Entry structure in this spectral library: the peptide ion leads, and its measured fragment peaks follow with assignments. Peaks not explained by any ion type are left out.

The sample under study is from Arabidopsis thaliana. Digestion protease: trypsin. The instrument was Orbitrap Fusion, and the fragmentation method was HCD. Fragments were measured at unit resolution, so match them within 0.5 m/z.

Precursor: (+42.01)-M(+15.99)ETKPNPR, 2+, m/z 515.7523
255.09=0.06 (y2-NH3)
272.20=0.06 (y2)
319.12=0.03 (b2)
420.11=0.06 (b3)
483.48=1.00 (y4)
484.35=0.25 (y4 13C)
611.36=0.13 (y5)
712.44=0.14 (y6)
713.40=0.04 (y6 13C)
841.50=0.17 (y7)
842.46=0.09 (y7 13C)
Reliability: confident, 99%

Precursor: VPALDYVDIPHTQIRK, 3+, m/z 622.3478
268.24=0.14 (b3)
391.94=0.20 (y6^2+)
440.61=0.53 (y7^2+)
496.80=0.31 (y8^2+)
554.78=0.16 (y9^2+)
589.41=0.88 (y15^3+)
645.42=0.23 (y5)
685.72=0.51 (y11^2+)
742.85=0.19 (y12^2+)
782.51=0.16 (y6)
799.73=0.64 (y13^2+)
835.25=0.71 (y14^2+)
862.50=0.12 (y7-NH3)
879.55=1.00 (y7)
880.59=0.62 (y7 13C)
883.91=0.31 (y15^2+)
992.61=0.15 (y8)
993.56=0.11 (y8 13C)
1107.60=0.17 (y9)
1108.47=0.15 (y9 13C)
Reliability: confident, 99%

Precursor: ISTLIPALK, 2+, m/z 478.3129
201.07=0.30 (b2)
215.10=0.09 (y4^2+)
260.13=0.12 (y2)
284.18=0.17 (b3-H2O)
302.15=0.05 (b3)
331.20=0.04 (y3)
369.19=0.04 (y7-H2O^2+)
415.27=0.07 (b4)
428.31=1.00 (y4)
429.39=0.24 (y4 13C)
541.39=0.26 (y5)
542.24=0.10 (y5 13C)
654.43=0.16 (y6)
655.47=0.07 (y6 13C)
755.47=0.21 (y7)
756.59=0.10 (y7 13C)
824.44=0.04 (y8-H2O)
842.51=0.40 (y8)
843.44=0.16 (y8 13C)
Reliability: confident, 99%